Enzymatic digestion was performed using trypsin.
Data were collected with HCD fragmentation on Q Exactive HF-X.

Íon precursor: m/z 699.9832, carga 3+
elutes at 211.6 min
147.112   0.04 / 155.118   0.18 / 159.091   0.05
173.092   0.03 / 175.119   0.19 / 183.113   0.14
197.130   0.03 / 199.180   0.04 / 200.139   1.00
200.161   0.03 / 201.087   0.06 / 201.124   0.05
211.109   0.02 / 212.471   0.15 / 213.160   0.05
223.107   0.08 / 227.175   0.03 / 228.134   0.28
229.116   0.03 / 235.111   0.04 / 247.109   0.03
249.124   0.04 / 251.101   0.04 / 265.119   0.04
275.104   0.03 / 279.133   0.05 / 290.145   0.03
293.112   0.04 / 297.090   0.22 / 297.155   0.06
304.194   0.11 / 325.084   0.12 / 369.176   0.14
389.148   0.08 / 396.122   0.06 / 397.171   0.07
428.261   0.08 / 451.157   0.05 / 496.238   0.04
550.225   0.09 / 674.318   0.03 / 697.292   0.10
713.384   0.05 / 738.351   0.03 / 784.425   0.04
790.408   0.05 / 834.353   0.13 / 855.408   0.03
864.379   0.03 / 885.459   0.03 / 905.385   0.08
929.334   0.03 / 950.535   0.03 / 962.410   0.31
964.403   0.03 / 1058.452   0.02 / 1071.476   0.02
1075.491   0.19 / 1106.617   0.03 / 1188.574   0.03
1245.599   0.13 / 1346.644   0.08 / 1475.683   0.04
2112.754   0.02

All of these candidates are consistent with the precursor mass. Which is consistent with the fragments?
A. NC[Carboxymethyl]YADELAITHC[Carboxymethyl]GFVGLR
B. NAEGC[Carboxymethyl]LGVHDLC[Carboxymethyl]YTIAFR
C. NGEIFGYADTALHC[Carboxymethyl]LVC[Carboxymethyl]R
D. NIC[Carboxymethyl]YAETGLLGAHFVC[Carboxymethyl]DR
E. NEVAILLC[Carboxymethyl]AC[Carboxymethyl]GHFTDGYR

Chosen: D (NIC[Carboxymethyl]YAETGLLGAHFVC[Carboxymethyl]DR).

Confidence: confident, 99%
Assignments:
173.092 internal-AE-CO
175.119 y1
199.180 internal-LL-CO
200.139 a2
201.087 internal-AE
211.109 b2-NH3
227.175 internal-LL
228.134 b2
247.109 internal-IC[Carboxymethyl]-CO
275.104 internal-IC[Carboxymethyl]
290.145 y2
297.090 internal-C[Carboxymethyl]Y-CO
325.084 internal-C[Carboxymethyl]Y
389.148 b3
396.122 internal-C[Carboxymethyl]YA
451.157 y3
550.225 y4
697.292 y5
738.351 y13(2+)
834.353 y6
855.408 y15(2+)
905.385 y7
962.410 y8
1058.452 y9-NH3
1075.491 y9
1188.574 y10
1245.599 y11
1346.644 y12
1475.683 y13